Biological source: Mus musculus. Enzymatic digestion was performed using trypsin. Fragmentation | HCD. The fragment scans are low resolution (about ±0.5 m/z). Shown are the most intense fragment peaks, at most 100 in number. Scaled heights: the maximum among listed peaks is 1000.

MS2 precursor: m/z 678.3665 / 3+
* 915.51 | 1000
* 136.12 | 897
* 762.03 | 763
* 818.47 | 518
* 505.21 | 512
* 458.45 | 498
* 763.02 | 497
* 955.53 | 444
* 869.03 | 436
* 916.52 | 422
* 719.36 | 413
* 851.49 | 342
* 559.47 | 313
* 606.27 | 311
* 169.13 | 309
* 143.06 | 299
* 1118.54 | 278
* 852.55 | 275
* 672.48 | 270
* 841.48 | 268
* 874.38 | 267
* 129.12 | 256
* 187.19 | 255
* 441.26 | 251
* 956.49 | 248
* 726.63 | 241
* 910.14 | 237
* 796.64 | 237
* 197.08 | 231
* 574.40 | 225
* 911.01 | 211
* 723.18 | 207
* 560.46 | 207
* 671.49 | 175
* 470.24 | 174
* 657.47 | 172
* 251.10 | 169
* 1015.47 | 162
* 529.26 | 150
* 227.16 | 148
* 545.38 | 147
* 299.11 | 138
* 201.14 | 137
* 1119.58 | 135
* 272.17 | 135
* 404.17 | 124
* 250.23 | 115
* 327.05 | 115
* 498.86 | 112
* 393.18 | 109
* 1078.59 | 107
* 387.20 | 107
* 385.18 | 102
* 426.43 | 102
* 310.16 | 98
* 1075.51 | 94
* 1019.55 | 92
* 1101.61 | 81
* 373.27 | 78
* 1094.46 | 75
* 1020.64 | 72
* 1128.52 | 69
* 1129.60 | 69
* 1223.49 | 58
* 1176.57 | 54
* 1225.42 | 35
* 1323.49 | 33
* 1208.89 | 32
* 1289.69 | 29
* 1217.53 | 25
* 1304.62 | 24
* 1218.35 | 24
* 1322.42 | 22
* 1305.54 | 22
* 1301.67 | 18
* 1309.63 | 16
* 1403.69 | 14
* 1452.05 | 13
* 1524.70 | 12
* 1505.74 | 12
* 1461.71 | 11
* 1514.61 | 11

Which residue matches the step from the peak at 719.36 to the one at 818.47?
Peak-to-peak difference 99.11; matches valine (V), residue mass 99.07.

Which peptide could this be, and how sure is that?
GIQKFPGINYPVLTPNM[Oxidation]K
Estimated confidence: firm

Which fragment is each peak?
y4 (505.21); y5 (606.27); y6 (719.36); y7 (818.47); y8 (915.51); y8^2 (458.45); y9 (1078.59); b3 (299.11); b5 (574.40); b6 (671.49); b8 (841.48); b9 (955.53); b10 (1118.54); y1-18 (129.12); a2 (143.06); parent-18^3 (672.48); Y immonium (136.12); y8 isotope (916.52); b9 isotope (956.49); b10 isotope (1119.58)

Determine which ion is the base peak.
The ion y8 gives the peak at m/z 915.51; it corresponds to the last 8 residues (PVLTPNMK), charge 1+.

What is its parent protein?
Hydroxymethylglutaryl-CoA lyase, mitochondrial (Hmgcl, P38060), residues 94 to 111.